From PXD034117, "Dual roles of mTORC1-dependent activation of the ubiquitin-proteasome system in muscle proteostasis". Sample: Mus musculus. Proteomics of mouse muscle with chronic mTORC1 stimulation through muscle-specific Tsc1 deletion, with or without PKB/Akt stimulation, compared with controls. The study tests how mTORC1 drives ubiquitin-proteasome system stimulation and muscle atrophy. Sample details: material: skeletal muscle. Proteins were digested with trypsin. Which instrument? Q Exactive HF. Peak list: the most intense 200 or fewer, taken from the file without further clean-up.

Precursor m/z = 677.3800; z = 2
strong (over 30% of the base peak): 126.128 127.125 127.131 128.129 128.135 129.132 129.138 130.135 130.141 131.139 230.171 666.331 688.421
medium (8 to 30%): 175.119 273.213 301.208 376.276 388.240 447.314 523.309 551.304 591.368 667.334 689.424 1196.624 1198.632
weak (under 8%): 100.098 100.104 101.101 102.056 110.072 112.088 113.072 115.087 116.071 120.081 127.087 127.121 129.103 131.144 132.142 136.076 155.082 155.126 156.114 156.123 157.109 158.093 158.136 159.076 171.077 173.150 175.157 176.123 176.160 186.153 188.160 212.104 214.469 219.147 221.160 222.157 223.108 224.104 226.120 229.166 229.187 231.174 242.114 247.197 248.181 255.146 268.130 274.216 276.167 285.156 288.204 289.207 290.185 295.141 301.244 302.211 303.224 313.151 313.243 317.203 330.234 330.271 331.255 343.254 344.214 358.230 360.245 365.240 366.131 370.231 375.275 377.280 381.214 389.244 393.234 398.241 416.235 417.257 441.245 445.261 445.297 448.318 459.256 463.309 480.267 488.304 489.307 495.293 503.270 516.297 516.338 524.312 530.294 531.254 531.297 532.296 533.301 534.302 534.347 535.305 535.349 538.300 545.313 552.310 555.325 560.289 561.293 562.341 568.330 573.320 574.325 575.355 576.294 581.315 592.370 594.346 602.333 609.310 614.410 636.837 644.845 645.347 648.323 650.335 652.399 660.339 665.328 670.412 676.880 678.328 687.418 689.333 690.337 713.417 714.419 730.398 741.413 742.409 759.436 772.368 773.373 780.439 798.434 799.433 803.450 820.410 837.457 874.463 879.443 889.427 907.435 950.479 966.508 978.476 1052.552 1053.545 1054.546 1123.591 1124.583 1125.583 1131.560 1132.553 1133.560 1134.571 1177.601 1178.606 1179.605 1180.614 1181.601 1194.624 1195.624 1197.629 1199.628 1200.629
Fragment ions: 128.129 reporter | 230.171 tag ion | 129.138 reporter | 688.421 y5 | 126.128 reporter | 127.125 reporter | 130.141 reporter | 666.331 b4 | 129.132 reporter | 131.139 reporter | 127.131 reporter | 130.135 reporter | 128.135 reporter | 376.276 y1 | 301.208 b1 | 273.213 a1 | 388.240 b2 | 689.424 y5 M+1 | 667.334 b4 M+1 | 523.309 a3 | 447.314 y2 | 551.304 b3 | 591.368 y4 | 231.174 tag ion M+1 | 534.347 y3 | 360.245 a2 | 803.450 y6 | 670.412 y5-18 | 1053.545 y8 | 907.435 b7 | 377.280 y1 M+1 | 155.082 int. PG | 524.312 a3 M+1 | 648.323 b4-18 | 820.410 b6 | 242.114 int. PGS | 131.144 reporter | 132.142 reporter M+1 | 879.443 a7 | 136.076 imm Y | 592.370 y4 M+1 | 313.151 int. PGSA | 1054.546 y8 M+1 | 389.244 b2 M+1 | 552.310 b3 M+1 | 302.211 b1 M+1 | 366.131 int. SYD | 127.121 reporter | 224.104 int. PGS-18 | 889.427 b7-18 | 978.476 b8 | 370.231 b2-18 | 950.479 a8 | 274.216 a1 M+1 | 966.508 y7 | 448.318 y2 M+1 | 535.349 y3 M+1 | 127.087 int. PG-28 | 516.338 y3-18 | 159.076 int. SA
Call: [TMT6plex]-ASYDPGSAK[TMT6plex], almost certain, 99%
Molecular formula: C54[13C]8H98N12[15N]2O19 | Theoretical neutral mass: 1352.7342 Da | Precursor error: +8.3 ppm | Intensity explained: 80% | Cleavages seen: 8 of 8 | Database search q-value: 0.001 | Protein match: Carbonic anhydrase 3 (Ca3, P16015) | Position in protein: 49-57 | Species: Mus musculus | Neutral mass: 1352.745 Da | Cleavage: one end was not made by the enzyme